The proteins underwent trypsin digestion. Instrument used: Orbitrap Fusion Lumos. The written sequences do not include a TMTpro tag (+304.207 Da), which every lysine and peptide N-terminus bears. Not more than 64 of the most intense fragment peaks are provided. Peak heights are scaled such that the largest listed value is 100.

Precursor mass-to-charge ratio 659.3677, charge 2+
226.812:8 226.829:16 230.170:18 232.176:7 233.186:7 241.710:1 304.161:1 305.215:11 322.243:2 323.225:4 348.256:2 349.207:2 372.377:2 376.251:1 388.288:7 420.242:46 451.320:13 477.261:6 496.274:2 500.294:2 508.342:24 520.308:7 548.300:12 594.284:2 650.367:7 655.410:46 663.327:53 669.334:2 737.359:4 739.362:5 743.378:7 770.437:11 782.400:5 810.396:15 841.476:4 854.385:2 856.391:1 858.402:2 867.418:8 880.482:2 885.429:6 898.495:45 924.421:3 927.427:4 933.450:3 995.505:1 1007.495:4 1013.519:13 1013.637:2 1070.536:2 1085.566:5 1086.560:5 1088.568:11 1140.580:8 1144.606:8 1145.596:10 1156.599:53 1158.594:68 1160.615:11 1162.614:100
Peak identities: {"y1": 451.320, "y2": 508.342, "y3": 655.410, "y4": 770.437, "y5": 841.476, "y6": 898.495, "b1": 420.242, "b2": 477.261, "b3": 548.300, "b4": 663.327, "b5": 810.396, "b6": 867.418, "y6-H2O": 880.482, "a3": 520.308, "a5": 782.400, "precursor-H2O²⁺": 650.367, "cleaved tag": 305.215}
Peptide: N[+0.9840]GADFGK [high, 99%]
Modified residues: deamidation on N1; Elemental formula: C46[13C]14H94N10[15N]4O18; Precursor mass error: -1.0 ppm; Intensity explained: 42%; Cleavages seen: 6 of 6; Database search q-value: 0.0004; Neutral mass: 1316.721 Da; Stretches of unproven order: none